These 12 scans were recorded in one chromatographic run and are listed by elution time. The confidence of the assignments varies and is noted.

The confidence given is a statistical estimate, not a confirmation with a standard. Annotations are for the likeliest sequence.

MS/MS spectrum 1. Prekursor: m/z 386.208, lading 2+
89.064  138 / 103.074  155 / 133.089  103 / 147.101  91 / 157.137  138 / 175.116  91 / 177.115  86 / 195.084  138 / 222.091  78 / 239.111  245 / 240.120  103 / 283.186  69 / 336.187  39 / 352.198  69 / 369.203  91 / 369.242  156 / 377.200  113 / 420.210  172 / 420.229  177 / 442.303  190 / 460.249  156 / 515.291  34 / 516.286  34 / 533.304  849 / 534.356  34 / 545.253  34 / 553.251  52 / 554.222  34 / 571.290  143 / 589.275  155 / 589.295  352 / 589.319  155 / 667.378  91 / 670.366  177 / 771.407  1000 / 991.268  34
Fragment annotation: y1 at 175.116; y5 at 533.304; y6 at 670.366; b2 at 239.111; b3 at 352.198; y5-H2O at 515.291; y5-NH3 at 516.286; prec-H2O++ at 377.200; prec at 771.407
Peptide candidates:
- THLSSAR - moderate, 70%
Precursor neutral mass: 770.401 Da

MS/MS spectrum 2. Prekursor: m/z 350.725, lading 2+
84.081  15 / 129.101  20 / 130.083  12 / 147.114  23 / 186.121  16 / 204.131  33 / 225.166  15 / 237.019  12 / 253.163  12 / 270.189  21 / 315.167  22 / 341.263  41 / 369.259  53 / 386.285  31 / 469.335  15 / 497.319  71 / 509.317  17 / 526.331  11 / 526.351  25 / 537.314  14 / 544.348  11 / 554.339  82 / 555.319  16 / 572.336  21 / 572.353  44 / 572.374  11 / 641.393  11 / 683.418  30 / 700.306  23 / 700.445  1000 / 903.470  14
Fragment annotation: nothing assigned
Peptide candidates: none found
Precursor neutral mass: 699.435 Da

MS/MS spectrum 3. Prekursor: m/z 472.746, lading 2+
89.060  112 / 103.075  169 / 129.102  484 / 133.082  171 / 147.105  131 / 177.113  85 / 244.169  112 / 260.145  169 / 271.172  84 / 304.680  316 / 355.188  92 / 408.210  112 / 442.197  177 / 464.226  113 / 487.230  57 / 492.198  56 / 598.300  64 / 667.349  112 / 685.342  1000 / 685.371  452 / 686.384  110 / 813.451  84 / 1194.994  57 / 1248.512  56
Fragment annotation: y2 at 244.169; y6 at 685.342; y7 at 813.451; b2 at 260.145; y1-H2O at 129.102; y6-H2O at 667.349; prec-NH3++ at 464.226; internal PTNE at 442.197
Peptide candidates:
- MKPTNEPK - moderate, 65%
Precursor neutral mass: 943.477 Da

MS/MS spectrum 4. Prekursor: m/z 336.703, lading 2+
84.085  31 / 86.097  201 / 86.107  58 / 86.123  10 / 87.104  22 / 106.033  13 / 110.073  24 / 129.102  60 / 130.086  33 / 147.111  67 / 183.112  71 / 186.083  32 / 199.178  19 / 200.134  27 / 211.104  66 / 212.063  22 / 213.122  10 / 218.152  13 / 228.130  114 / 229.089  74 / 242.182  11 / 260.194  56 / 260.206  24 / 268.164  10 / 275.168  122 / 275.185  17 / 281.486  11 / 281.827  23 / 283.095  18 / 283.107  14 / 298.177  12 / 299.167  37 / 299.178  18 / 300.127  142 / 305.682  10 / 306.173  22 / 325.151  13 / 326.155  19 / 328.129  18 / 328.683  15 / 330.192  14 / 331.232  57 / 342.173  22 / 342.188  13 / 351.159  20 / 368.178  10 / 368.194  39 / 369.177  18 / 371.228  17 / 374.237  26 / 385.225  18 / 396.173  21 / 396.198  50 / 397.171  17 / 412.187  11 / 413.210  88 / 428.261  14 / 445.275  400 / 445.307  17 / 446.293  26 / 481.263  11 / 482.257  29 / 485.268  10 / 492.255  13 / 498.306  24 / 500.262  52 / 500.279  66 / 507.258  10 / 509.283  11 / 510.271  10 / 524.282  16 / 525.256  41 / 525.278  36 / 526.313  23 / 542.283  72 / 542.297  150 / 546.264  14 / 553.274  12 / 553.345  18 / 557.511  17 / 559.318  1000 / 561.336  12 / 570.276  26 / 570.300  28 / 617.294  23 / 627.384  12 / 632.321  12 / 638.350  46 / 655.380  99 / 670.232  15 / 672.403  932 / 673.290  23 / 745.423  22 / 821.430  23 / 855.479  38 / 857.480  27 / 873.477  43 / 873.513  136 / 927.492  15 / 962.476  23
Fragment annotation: nothing assigned
Peptide candidates: no confident match
Precursor neutral mass: 671.391 Da

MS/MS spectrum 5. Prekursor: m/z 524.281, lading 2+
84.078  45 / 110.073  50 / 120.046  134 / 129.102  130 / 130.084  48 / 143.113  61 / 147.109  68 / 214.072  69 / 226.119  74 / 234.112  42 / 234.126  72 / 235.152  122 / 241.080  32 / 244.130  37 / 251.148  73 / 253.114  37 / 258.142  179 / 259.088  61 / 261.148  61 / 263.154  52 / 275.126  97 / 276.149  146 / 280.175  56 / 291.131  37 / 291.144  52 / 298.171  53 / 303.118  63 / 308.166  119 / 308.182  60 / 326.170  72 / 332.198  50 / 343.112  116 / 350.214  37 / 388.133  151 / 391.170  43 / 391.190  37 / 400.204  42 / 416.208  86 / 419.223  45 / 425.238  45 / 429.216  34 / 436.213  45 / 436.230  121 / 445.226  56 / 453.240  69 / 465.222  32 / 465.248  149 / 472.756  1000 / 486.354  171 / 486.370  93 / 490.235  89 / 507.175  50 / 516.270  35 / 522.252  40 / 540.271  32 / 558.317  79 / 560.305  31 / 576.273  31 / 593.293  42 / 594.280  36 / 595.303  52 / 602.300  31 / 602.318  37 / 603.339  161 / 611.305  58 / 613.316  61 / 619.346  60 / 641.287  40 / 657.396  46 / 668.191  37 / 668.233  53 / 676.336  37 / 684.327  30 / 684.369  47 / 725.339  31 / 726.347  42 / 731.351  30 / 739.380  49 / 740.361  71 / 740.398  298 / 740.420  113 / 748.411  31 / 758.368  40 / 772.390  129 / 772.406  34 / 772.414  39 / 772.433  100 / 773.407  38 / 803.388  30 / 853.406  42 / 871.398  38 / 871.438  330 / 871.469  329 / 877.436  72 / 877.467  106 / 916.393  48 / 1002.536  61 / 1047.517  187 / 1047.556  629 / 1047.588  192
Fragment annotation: nothing assigned
Peptide candidates: unassigned
Precursor neutral mass: 1046.547 Da

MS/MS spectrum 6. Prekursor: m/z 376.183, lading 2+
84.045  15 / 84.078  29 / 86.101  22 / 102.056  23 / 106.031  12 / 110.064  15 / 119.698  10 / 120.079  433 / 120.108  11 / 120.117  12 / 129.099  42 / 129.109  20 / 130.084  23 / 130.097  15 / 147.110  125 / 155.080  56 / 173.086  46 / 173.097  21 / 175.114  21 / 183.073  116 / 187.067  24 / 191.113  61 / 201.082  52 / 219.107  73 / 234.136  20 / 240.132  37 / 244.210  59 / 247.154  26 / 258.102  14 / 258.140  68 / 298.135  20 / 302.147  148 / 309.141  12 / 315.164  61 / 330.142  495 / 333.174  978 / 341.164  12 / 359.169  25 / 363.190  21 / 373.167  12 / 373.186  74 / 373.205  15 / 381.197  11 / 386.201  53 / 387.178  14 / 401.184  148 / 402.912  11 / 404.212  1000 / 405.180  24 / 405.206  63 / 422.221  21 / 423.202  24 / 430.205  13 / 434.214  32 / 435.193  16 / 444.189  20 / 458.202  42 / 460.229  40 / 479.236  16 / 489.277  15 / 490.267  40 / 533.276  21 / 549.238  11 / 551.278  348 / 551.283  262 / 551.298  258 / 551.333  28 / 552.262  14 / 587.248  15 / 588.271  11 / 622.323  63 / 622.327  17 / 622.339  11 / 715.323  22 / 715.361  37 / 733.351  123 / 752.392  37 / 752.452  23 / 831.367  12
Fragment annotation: y1 at 147.110; y3 at 333.174; y4 at 404.212; y5 at 551.283; y6 at 622.323; y2-H2O at 258.140; y3-H2O at 315.164; y4-H2O at 386.201; y5-H2O at 533.276; b2-H2O at 183.073; b3-H2O at 330.142; b4-H2O at 401.184; b5-H2O at 458.202; b6-H2O at 587.248; a1 at 102.056; immonium E-H2O at 84.045; immonium F at 120.079
Peptide candidates:
- EAFAGEK - high, 95%
Share of listed intensity explained: 62%
Bond coverage: 5 of 6
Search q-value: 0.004
Precursor neutral mass: 750.351 Da

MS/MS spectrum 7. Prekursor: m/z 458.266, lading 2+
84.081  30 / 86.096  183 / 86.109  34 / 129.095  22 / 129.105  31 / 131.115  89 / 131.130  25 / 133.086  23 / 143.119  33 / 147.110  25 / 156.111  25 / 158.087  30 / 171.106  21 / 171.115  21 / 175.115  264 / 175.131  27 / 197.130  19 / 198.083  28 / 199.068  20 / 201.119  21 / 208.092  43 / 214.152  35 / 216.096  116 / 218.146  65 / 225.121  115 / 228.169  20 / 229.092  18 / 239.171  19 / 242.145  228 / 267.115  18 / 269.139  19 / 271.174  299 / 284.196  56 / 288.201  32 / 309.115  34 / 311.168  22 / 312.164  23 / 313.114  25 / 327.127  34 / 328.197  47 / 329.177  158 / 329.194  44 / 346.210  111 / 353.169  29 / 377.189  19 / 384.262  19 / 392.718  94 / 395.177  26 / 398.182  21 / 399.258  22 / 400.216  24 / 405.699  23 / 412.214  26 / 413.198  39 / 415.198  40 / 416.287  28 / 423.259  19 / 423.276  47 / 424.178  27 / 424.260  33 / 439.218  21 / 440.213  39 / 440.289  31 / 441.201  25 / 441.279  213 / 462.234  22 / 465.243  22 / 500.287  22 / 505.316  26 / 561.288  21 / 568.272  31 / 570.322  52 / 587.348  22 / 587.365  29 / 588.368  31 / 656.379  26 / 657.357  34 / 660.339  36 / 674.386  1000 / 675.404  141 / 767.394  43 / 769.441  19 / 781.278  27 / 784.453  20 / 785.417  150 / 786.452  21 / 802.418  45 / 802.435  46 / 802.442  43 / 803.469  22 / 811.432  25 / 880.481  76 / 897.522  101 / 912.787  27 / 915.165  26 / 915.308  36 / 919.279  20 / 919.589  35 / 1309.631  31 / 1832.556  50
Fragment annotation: y1 at 147.110; y2 at 218.146; y3 at 346.210; y5 at 587.348; y6 at 674.386; y7 at 802.442; b2 at 242.145; b3 at 329.177; b5 at 570.322; y3-H2O at 328.197; y4-H2O at 441.279; y6-H2O at 656.379; y6-NH3 at 657.357; y7-NH3 at 785.417; y7-H2O++ at 392.718; b2-NH3 at 225.121; b3-H2O at 311.168; b4-NH3 at 440.213; a2 at 214.152; internal QS at 216.096; immonium K-NH3 at 84.081; immonium L/I at 86.096
Peptide candidates:
- IQSQIQAK - low, 45%
- LQSQIQAK - low, 45%
The sequence fits with Ile and with Leu.
Precursor neutral mass: 914.517 Da

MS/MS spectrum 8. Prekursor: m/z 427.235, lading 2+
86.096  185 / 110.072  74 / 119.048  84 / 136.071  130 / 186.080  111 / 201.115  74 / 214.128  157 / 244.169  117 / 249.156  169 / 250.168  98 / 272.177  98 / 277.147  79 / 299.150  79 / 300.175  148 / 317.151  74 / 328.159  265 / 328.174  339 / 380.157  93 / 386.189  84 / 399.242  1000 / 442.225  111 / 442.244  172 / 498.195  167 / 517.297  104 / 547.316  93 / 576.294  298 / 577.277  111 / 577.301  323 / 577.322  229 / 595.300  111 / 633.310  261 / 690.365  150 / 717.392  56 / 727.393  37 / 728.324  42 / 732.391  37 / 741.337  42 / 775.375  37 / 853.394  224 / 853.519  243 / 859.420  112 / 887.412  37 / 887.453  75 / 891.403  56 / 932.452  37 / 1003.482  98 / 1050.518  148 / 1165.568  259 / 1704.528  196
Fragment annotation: nothing assigned
Peptide candidates: no confident match
Precursor neutral mass: 852.455 Da

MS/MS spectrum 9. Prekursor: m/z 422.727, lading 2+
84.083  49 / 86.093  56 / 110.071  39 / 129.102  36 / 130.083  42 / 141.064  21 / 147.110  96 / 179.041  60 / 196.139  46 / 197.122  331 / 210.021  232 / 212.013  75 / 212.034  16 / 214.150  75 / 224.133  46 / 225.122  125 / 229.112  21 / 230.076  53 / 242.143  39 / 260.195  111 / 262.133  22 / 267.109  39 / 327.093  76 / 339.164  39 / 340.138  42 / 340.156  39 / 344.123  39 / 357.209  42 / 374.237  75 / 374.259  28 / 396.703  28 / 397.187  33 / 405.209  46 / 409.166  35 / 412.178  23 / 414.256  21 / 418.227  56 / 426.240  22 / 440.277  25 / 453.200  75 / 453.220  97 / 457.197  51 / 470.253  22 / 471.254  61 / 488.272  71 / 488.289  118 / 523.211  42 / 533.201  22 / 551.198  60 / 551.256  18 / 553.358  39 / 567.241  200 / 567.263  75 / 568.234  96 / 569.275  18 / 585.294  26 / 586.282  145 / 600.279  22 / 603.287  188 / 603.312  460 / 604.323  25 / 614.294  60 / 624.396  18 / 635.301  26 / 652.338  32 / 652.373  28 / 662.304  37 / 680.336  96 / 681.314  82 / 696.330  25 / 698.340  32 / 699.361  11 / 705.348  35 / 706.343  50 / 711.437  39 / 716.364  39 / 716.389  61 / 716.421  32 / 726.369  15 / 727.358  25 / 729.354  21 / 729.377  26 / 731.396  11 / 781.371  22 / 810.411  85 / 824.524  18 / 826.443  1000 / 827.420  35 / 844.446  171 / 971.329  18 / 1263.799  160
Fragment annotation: y1 at 147.110; y2 at 260.195; y3 at 374.237; y4 at 488.289; y5 at 603.312; y6 at 716.389; b6 at 698.340; y1-H2O at 129.102; y1-NH3 at 130.083; y3-NH3 at 357.209; y4-NH3 at 471.254; y5-H2O at 585.294; y5-NH3 at 586.282; y6-NH3 at 699.361; b2-H2O at 224.133; b2-NH3 at 225.122; b3-H2O at 339.164; b4-H2O at 453.200; b5-H2O at 567.241; b5-NH3 at 568.234; b6-H2O at 680.336; b6-NH3 at 681.314; a2 at 214.150; prec at 844.446; immonium L/I at 86.093
Peptide candidates:
- QLDNNLK - very high, 98%
Share of listed intensity explained: 36%
Bond coverage: 6 of 6
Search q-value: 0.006
Precursor neutral mass: 843.439 Da

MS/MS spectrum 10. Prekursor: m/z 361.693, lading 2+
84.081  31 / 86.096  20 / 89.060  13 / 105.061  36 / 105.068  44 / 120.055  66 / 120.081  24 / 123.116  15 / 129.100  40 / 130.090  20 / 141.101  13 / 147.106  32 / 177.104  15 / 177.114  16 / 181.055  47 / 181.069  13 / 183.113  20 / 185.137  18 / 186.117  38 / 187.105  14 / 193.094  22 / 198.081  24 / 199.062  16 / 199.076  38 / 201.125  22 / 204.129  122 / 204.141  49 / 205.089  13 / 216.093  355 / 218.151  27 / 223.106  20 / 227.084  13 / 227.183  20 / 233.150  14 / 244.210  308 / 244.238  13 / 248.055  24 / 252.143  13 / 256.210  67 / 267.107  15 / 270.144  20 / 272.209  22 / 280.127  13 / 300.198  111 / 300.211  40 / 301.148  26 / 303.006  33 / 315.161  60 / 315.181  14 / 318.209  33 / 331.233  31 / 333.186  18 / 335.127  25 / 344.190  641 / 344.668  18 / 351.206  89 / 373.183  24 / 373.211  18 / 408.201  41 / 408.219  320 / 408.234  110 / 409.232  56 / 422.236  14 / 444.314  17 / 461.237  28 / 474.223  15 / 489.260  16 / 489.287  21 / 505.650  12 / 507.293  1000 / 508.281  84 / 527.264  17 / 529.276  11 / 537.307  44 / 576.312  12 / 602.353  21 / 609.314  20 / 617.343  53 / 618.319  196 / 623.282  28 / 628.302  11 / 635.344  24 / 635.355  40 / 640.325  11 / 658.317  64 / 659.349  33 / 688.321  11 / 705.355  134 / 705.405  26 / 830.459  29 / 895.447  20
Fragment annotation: y3 at 351.206; y4 at 408.219; y5 at 507.293; y6 at 635.355; b3 at 315.161; y2-NH3 at 187.105; y6-NH3 at 618.319; immonium K-NH3 at 84.081; immonium F at 120.081
Peptide candidates:
- SQVGFGK - low, 50%
Precursor neutral mass: 721.371 Da

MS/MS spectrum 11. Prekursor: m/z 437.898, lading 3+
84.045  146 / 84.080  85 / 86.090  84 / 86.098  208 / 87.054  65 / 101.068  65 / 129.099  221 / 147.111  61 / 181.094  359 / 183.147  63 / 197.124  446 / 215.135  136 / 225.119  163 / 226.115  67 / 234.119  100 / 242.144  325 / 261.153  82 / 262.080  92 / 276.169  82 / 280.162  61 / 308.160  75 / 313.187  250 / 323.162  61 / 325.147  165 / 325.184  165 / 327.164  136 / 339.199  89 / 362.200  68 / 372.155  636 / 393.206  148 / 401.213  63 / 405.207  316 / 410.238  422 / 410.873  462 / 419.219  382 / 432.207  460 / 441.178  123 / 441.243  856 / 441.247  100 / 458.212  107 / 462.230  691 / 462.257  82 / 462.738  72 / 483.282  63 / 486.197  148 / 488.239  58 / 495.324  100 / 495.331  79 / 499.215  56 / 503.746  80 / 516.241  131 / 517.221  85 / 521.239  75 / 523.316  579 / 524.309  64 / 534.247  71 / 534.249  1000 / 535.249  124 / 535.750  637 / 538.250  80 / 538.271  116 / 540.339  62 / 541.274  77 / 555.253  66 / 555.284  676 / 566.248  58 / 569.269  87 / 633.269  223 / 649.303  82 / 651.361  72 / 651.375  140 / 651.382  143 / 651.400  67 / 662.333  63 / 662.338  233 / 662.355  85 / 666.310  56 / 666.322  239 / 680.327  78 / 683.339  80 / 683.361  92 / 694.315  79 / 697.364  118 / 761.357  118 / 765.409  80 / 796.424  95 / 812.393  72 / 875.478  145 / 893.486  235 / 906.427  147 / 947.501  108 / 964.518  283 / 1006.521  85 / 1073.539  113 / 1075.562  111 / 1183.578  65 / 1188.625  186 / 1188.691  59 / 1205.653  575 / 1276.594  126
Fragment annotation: nothing assigned
Peptide candidates: no confident match
Precursor neutral mass: 1310.672 Da

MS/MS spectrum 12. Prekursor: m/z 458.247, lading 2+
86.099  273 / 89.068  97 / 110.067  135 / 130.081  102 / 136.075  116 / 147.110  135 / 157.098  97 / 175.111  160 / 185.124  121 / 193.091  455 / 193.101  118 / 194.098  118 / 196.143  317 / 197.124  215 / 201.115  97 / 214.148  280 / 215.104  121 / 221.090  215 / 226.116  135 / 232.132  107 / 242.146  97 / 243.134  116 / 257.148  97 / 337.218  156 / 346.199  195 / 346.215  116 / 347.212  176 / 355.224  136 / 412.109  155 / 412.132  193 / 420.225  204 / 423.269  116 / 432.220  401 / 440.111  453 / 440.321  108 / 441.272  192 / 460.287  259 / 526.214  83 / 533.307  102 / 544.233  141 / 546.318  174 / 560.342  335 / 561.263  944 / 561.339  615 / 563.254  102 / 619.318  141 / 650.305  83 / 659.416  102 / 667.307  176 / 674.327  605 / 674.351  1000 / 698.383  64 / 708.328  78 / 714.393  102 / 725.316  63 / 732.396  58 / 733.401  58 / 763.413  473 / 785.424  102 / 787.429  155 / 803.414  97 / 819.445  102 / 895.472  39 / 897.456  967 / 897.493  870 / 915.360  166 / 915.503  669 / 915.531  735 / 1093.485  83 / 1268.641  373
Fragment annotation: y3 at 432.220; y4 at 561.263; y5 at 674.351; y6 at 787.429; b2 at 242.146; y4-NH3 at 544.233; b3-H2O at 337.218; immonium L/I at 86.099
Peptide candidates:
- QILEQER - moderate, 65%
Precursor neutral mass: 914.479 Da

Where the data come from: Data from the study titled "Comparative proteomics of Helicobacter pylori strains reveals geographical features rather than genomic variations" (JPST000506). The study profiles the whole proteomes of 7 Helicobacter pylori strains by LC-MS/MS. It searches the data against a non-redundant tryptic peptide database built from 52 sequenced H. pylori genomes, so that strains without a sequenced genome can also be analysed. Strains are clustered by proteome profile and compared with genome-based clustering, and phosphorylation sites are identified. The peptides come from proteins digested with trypsin.